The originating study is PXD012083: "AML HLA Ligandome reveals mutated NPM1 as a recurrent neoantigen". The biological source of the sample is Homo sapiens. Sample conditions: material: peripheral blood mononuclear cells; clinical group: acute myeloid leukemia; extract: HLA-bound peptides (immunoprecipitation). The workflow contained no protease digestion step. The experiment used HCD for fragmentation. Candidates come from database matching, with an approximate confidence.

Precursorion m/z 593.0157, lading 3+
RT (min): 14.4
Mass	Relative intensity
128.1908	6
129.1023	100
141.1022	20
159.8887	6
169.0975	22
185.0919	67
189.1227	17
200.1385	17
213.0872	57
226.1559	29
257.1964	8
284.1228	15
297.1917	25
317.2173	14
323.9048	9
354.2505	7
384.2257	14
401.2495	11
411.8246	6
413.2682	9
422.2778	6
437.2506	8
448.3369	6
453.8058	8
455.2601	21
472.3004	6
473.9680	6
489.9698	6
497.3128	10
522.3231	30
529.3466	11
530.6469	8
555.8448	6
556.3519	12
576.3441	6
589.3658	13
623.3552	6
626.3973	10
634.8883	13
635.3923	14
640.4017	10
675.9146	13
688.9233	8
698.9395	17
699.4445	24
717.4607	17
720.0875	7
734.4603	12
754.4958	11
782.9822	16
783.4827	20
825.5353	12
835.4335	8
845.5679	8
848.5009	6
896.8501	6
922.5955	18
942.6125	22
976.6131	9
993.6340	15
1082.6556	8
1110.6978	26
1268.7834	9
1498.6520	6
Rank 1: PDPAKSAPAPKKGSKKAV 99%
Mods: none; Monoisotopic mass: 1776.0258 Da; Error: -0.3 ppm; Intensity explained: 54%; Backbone bonds with an ion: 12 of 17; Neutral mass: 1776.025 Da
Marked peaks:
y2 189.12
y3 317.22
y6 589.37
y7 717.46
y8 845.57
y9 942.61
y11 1110.70
y11^2 555.84
y13 1268.78
y13^2 634.89
y14^2 698.94
y15^2 734.46
y15^3 489.97
y16^2 782.98
y16^3 522.32
b2 213.09
b9 835.43
b13^2 623.36
y7-18 699.44
a2 185.09
DPA internal 284.12
PAK internal 297.19
PKK internal 354.25
PAKS internal 384.23
KKGS internal 401.25
PAKSA internal 455.26
PKKGSK internal 626.40
y13^2 isotope 635.39
y16^2 isotope 783.48